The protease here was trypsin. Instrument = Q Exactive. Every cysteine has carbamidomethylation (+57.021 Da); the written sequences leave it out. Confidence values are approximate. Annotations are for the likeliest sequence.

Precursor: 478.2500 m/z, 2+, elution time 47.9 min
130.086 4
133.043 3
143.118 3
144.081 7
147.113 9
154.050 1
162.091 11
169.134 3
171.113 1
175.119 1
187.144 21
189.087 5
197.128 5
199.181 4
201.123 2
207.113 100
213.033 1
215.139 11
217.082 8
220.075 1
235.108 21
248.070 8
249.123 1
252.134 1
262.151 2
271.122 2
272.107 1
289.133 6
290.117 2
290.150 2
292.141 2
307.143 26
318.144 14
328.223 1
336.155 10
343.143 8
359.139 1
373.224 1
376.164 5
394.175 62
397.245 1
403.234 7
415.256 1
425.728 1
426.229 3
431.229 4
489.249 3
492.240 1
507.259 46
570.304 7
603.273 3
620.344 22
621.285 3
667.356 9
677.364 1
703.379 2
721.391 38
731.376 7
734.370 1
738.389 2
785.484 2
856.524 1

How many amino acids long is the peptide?
Residue count: 8.

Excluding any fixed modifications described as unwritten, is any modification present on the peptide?
None.

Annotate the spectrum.
147.113 y(1), 307.143 y(2), 394.175 y(3), 507.259 y(4), 620.344 y(5), 721.391 y(6), 235.108 b(2), 336.155 b(3), 130.086 y(1)-NH3, 289.133 y(2)-H2O, 290.117 y(2)-NH3, 376.164 y(3)-H2O, 489.249 y(4)-H2O, 703.379 y(6)-H2O, 425.728 y(7)-H2O++, 318.144 b(3)-H2O, 431.229 b(4)-H2O, 207.113 a(2), 187.144 TL-CO internal, 197.128 TL-H2O internal, 201.123 IS internal, 215.139 TL internal, 220.075 SC-CO internal, 248.070 SC internal, 249.123 FT internal, 328.223 TLI internal, 415.256 TLIS internal, 133.043 imm. C(cam)

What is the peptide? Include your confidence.
SFTLISCK [firm]

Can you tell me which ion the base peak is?
m/z: 207.113 | Ion: a(2) | Description: the first 2 residues (SF), charge 1+, minus CO

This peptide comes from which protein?
Carnitine O-palmitoyltransferase 1, muscle isoform (Cpt1b, Q924X2), residues 456 to 463.